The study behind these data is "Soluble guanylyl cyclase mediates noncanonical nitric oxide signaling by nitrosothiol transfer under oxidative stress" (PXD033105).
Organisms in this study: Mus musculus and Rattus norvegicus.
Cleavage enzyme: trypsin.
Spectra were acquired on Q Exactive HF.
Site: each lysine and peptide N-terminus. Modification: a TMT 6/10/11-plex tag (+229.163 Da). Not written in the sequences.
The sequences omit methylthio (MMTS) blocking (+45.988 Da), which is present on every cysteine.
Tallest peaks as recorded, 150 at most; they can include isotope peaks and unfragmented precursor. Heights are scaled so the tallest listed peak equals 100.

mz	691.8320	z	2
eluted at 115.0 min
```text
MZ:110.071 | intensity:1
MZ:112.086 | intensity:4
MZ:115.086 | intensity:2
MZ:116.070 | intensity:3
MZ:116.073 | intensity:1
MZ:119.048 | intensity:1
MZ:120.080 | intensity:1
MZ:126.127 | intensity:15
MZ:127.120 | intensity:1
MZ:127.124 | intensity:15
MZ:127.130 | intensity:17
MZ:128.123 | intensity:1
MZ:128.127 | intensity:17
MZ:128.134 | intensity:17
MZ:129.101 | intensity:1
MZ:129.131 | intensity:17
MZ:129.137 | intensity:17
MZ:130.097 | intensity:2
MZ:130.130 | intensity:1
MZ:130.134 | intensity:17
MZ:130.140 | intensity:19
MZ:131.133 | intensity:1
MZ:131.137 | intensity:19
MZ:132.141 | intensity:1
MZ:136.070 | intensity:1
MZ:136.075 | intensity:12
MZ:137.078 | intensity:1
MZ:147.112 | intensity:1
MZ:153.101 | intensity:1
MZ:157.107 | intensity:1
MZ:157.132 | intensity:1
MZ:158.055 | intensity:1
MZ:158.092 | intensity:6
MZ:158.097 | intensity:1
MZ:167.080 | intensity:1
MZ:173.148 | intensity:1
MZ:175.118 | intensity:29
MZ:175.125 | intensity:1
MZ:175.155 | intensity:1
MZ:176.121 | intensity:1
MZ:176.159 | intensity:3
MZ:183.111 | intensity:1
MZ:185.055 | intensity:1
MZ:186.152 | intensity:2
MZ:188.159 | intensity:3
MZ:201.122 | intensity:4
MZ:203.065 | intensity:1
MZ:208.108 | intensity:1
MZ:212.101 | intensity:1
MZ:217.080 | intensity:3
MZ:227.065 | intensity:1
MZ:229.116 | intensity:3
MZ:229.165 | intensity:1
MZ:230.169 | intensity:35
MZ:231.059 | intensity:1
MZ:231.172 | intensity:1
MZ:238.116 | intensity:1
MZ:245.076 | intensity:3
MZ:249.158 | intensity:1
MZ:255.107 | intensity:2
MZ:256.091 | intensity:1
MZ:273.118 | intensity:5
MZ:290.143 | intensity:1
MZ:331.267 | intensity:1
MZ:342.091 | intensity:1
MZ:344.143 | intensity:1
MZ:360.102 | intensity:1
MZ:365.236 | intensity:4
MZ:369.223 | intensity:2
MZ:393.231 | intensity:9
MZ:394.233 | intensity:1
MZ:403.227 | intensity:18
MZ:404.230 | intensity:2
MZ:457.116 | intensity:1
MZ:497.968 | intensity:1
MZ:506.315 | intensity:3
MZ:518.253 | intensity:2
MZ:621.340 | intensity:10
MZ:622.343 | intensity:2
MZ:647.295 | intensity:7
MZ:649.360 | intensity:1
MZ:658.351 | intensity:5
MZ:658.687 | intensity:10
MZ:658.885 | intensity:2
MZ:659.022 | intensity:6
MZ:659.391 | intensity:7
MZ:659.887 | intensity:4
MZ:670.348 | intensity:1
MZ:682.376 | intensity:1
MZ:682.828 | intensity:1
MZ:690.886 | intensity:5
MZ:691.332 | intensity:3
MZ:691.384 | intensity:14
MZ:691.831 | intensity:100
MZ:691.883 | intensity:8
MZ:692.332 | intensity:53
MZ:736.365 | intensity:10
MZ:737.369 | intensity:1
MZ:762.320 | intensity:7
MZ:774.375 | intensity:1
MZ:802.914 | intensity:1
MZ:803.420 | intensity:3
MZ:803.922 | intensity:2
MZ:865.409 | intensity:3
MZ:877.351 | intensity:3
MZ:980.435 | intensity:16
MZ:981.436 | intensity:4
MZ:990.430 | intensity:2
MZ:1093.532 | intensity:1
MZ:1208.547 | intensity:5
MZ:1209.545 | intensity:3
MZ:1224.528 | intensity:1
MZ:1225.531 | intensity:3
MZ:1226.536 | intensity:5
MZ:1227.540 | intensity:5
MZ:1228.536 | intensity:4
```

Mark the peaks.
691.831 prec++
692.332 prec++ iso1
230.169 intact tag
175.118 y1
131.137 reporter
130.140 reporter
403.227 y3
130.134 reporter
129.131 reporter
128.127 reporter
128.134 reporter
127.130 reporter
129.137 reporter
980.435 b6
127.124 reporter
126.127 reporter
136.075 imm(Y)
736.365 b4
621.340 b3
393.231 b1
647.295 y5
762.320 y6
158.092 y1-NH3
1208.547 b8
273.118 y2-NH3
365.236 a1
201.122 internal ID-CO
112.086 imm(R-NH3)
981.436 b6 iso1
865.409 b5
877.351 y7
245.076 internal DE
506.315 b2
229.116 internal ID
1209.545 b8 iso1
217.080 internal DE-CO
518.253 y4
404.230 y3 iso1
990.430 y8
622.343 b3 iso1
682.828 prec-H2O++
231.059 internal DD
344.143 internal IDD
737.369 b4 iso1
360.102 internal DDE
231.172 intact tag iso1
128.123 reporter
342.091 internal DDE-H2O
227.065 internal DE-H2O
394.233 b1 iso1
130.130 reporter
157.107 y1-H2O
127.120 reporter
131.133 reporter
290.143 y2
203.065 internal DD-CO
176.121 y1 iso1
137.078 imm(Y) iso1
132.141 reporter iso1

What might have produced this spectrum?
YIDDEDLDR
Estimated probability: 0.99
Other candidates: none

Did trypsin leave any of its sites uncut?
No missed cleavages.